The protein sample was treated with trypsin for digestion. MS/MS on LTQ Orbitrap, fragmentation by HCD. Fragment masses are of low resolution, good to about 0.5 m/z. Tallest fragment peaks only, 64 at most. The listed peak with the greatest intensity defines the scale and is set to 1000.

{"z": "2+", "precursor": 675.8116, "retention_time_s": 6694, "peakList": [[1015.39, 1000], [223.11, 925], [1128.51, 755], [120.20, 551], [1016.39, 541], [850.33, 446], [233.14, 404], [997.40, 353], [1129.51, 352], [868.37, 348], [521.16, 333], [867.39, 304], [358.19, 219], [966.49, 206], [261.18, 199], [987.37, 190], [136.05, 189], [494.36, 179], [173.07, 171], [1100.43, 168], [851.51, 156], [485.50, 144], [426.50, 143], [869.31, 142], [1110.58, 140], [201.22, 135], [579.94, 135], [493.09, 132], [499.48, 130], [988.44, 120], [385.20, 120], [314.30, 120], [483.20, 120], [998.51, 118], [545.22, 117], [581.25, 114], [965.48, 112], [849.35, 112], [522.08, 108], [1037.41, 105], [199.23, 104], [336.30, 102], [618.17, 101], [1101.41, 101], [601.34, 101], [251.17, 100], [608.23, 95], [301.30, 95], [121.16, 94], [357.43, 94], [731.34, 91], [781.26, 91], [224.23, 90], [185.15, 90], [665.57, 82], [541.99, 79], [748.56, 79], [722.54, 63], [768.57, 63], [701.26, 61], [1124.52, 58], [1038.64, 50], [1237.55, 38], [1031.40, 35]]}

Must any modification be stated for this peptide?
No, there is none to report.

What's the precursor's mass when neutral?
The m/z less the proton mass (1.00728), all multiplied by 2, is 1349.609 Da.

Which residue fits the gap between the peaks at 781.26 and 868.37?
Gap: 87.11 | Match: serine (S) | Residue mass: 87.03

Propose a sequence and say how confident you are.
YHGYPYSFLFG
Conf.: secure, 99%
Other candidates: -

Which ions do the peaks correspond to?
| m/z | ion |
|---|---|
| 120.20 | immonium F |
| 223.11 | y2 |
| 336.30 | y3 |
| 358.19 | b3 |
| 483.20 | y4 |
| 521.16 | b4 |
| 522.08 | b4 isotope |
| 618.17 | b5 |
| 781.26 | b6 |
| 850.33 | b7-H2O |
| 851.51 | b7-H2O isotope |
| 868.37 | b7 |
| 869.31 | b7 isotope |
| 997.40 | b8-H2O |
| 998.51 | b8-H2O isotope |
| 1015.39 | b8 |
| 1016.39 | b8 isotope |
| 1110.58 | b9-H2O |
| 1128.51 | b9 |
| 1129.51 | b9 isotope |

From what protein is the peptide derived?
Dolichyl-diphosphooligosaccharide--protein glycosyltransferase subunit MAGT1 (magt1, Q7ZV50), residues 318 to 328.